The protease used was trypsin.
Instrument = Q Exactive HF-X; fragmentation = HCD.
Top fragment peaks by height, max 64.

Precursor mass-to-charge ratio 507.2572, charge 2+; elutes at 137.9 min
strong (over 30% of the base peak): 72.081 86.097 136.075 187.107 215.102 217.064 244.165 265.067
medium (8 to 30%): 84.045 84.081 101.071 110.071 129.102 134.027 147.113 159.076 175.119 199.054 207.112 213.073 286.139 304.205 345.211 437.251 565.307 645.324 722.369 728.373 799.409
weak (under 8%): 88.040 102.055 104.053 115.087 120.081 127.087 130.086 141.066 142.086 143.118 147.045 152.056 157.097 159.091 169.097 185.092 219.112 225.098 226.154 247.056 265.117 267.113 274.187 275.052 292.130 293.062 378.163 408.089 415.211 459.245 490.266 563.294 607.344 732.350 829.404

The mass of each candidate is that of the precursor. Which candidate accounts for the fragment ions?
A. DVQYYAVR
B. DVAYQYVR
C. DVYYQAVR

B, namely DVAYQYVR.

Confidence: 99%
Labelled peaks:
  72.081 imm(V)
  84.045 imm(Q-NH3)
  88.040 a1
  101.071 imm(Q)
  136.075 imm(Y)
  175.119 y1
  187.107 a2
  215.102 b2
  274.187 y2
  286.139 b3
  437.251 y3
  565.307 y4
  728.373 y5
  799.409 y6
Apparently also in the isolation window: C[+58.0055]MDVYTPK (2+, m/z 507.72): y1 147.113, y2 244.165, b2 293.062, y3 345.211, b3 408.089, y5 607.344, y6 722.369